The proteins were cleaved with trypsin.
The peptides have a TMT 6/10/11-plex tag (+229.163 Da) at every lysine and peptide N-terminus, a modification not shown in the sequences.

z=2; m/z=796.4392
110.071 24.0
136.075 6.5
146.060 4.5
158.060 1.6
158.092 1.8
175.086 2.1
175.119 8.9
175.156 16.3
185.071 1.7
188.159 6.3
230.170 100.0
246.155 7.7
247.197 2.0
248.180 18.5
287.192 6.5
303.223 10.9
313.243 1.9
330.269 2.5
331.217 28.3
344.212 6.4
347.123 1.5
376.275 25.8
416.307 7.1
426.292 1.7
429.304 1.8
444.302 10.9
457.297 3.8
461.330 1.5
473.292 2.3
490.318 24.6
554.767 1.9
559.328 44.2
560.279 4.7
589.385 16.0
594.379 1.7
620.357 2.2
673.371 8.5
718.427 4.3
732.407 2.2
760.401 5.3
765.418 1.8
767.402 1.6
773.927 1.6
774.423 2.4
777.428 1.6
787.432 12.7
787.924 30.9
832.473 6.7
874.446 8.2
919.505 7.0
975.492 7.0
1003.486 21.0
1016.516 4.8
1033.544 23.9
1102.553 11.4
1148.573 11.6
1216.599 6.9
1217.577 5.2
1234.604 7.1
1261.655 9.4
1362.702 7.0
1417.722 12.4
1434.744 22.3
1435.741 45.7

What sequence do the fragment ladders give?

The precursor m/z of 796.4392 at charge 2+ translates to a neutral mass of 1590.864 Da.

y series, read from the C-terminus, beginning at water plus a proton (19.018):
y1 376.275: +357.257 = K(+229.16)
y2 490.318: +114.043 = N
y3 589.385: +99.067 = V
y4 718.427: +129.042 = E
y5 832.473: +114.046 = N
y6 919.505: +87.032 = S
y7 1033.544: +114.039 = N
y8 1148.573: +115.029 = D
y9 1261.655: +113.082 = L/I
Intact peptide (MH+) less the final y ion: 330.22 = T with the terminal +229.16

b series, read from the N-terminus, starting from a proton (1.007):
b1 331.217: +330.210 = T with the terminal +229.16
b2 444.302: +113.085 = L/I
b3 559.328: +115.026 = D
b4 673.371: +114.043 = N
b5 760.401: +87.030 = S
b6 874.446: +114.045 = N
b7 1003.486: +129.040 = E
b8 1102.553: +99.067 = V
b9 1216.599: +114.046 = N
From the last b ion to the whole peptide (MH+, less water): 357.26 = K(+229.16)

The matched sequence, TIDNSNEVNK, has a theoretical mass of 1590.862 Da. The mass differences alone cannot distinguish L from I.

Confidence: very strong, 99%
Peak labels:
tag ion 230.170
b3 559.328
p-NH3(2+) 787.924
b1 331.217
y1 376.275
y2 490.318
y7 1033.544
b7 1003.486
y3 589.385
p-H2O(2+) 787.432
y8 1148.573
b8 1102.553
b2 444.302
a1 303.223
y9 1261.655
b4 673.371
b6 874.446
a2 416.307
a7 975.492
y6 919.505
b9 1216.599
y5 832.473
b5 760.401
y7-NH3 1016.516
y4 718.427
y2-NH3 473.292
a5 732.407
b2-H2O 426.292